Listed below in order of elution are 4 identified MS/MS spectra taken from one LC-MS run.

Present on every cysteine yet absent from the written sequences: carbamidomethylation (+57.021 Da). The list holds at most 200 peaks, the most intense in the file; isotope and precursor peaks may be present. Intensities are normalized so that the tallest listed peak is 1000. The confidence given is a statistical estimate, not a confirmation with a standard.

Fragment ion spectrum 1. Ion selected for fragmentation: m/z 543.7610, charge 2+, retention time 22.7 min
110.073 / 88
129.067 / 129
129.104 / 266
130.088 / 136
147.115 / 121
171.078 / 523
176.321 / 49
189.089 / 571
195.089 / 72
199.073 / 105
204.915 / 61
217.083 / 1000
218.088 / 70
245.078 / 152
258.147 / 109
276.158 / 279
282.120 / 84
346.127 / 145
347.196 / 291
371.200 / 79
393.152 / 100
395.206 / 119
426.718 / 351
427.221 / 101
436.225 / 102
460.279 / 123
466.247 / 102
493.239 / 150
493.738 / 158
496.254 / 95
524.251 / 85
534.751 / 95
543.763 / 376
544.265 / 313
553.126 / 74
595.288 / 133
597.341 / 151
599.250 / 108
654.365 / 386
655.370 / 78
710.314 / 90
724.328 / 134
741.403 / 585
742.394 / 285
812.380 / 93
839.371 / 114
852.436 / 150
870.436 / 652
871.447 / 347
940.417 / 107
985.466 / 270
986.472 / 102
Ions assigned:
ion	m/z
y1+ +K	147.115
y2+ +E	276.158
y3+ +A	347.196
y4+ +L	460.279
y5+ +H	597.341
y6+ +G	654.365
y7+ +S	741.403
y7++	371.200
y8+ +E	870.436
y9+ +D	985.466
y9++	493.239
b2+ +TD	217.083
b3+ +E	346.127
b9+	940.417
y1-H2O+	129.104
y1-NH3+	130.088
y2-H2O+	258.147
y8-H2O+	852.436
y8-H2O++	426.718
b2-H2O+	199.073
a2+	189.089
precursor-H2O++	534.751
precursor++	543.763
int(GH)	195.089
int(DE)	245.078
int(SGH)	282.120
int(SGHL)	395.206
imm H	110.073
b2+ 13C	218.088
y8-H2O++ 13C	427.221
y9++ 13C	493.738
precursor++ 13C	544.265
y6+ 13C	655.370
y9+ 13C	986.472
Peptide: TDESGHLAEK
Probability correct: 0.99
Error: +7.8 ppm; Matched intensity: 75%; Protein: YLP motif-containing protein 1 (YLPM1, P49750); Neutral mass: 1085.507 Da

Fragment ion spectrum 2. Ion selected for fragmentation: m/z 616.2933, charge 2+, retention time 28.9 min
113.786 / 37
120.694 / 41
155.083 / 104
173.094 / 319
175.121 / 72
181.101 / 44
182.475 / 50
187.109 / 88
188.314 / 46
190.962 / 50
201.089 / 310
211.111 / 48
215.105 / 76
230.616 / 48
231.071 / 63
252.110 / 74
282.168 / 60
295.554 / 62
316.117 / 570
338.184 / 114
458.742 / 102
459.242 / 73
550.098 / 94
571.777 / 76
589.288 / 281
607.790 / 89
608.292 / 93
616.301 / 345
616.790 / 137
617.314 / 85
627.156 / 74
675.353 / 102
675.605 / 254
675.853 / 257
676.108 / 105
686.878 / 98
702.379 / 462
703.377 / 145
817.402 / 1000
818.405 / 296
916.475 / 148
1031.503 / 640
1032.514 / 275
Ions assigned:
ion	m/z
y1+ +R	175.121
y2+ +Y	338.184
y4+ +NH	589.288
y5+ +L	702.379
y6+ +D	817.402
y7+ +V	916.475
y7++	458.742
y8+ +D	1031.503
b2+ +AE	201.089
b3+ +D	316.117
y9-H2O++	571.777
a2+	173.094
precursor-NH3++	607.790
int(DV-CO)	187.109
int(DV)	215.105
int(NH)	252.110
y7++ 13C	459.242
precursor-NH3++ 13C	608.292
y5+ 13C	703.377
y6+ 13C	818.405
y8+ 13C	1032.514
Peptide: AEDVDLNHYR
Probability correct: 0.99
Error: +7.4 ppm; Matched intensity: 71%; Protein: Protein phosphatase 1 regulatory subunit 7 (PPP1R7, Q15435); Neutral mass: 1230.572 Da

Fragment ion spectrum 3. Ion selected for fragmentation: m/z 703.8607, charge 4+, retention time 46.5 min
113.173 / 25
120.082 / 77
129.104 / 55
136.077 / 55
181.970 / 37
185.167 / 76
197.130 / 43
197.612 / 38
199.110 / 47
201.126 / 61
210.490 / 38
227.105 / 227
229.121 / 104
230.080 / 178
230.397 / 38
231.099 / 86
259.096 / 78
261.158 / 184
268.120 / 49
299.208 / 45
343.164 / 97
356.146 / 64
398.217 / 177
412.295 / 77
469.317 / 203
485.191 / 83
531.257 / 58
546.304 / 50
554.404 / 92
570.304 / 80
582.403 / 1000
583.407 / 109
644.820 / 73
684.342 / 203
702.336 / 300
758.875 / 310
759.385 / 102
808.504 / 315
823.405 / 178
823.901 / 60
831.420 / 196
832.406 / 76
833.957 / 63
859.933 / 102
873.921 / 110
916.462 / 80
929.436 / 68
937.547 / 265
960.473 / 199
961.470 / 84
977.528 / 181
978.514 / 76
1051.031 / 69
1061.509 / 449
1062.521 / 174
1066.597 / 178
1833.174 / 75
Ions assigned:
ion	m/z
y2+ +NK	261.158
y3+ +H	398.217
y5+ +TA	570.304
y6+ +N	684.342
y7+ +F	831.420
y8+ +E	960.473
y9+ +T	1061.509
y9++	531.257
y11++ +NL	644.820
y13++ +LD	758.875
y14++ +E	823.405
y15++ +T	873.921
b3+ +KGL	299.208
b4+ +L	412.295
b5+ +G	469.317
b6+ +L	582.403
b8+ +PE	808.504
b9+ +E	937.547
b10+ +E	1066.597
y1-H2O+	129.104
y16-H2O++	929.436
a6+	554.404
int(PE-CO)	199.110
int(LD-CO)	201.126
int(PE)	227.105
int(LD)	229.121
int(DN)	230.080
int(ET)	231.099
int(EE)	259.096
int(LDN)	343.164
int(PEE)	356.146
int(PEEE)	485.191
imm F	120.082
b6+ 13C	583.407
y14++ 13C	823.901
y8+ 13C	961.470
y9+ 13C	1062.521
Peptide: KGLLGLPEEETELDNLTEFNTAHNK
Probability correct: 0.99
Error: +7.5 ppm; Matched intensity: 79%; Protein: Nuclear inhibitor of protein phosphatase 1 (PPP1R8, Q12972); Neutral mass: 2811.414 Da

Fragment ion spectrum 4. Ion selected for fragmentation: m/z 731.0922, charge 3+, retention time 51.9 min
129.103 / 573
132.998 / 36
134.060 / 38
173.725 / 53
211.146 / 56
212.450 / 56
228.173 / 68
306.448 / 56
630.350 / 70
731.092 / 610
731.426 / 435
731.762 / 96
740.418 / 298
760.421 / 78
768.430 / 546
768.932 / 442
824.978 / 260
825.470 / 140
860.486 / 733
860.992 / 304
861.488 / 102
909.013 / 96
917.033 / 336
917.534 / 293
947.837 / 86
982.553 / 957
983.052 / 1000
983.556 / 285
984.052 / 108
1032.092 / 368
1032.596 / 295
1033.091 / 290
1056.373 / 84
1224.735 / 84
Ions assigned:
ion	m/z
y6+	740.418
y13++	768.430
y14++ +L	824.978
y15++ +A	860.486
y16++ +L	917.033
y17++ +M	982.553
y18++ +V	1032.092
b2+ +KV	228.173
b2-NH3+	211.146
precursor+++	731.092
precursor+++ 13C	731.426
precursor+++ 13C2	731.762
y13++ 13C	768.932
y15++ 13C	860.992
y15++ 13C2	861.488
y16++ 13C	917.534
y17++ 13C	983.052
y17++ 13C2	983.556
y17++ 13C3	984.052
y18++ 13C	1032.596
y18++ 13C2	1033.091
Peptide: KVMLALPSVRQIDATFVRF
Probability correct: 0.90
Error: +9.1 ppm; Matched intensity: 84%; Protein: Protein phosphatase 1 regulatory subunit 7 (PPP1R7, Q15435); Neutral mass: 2190.255 Da

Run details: The sample is from Homo sapiens. Fragmentation type: HCD.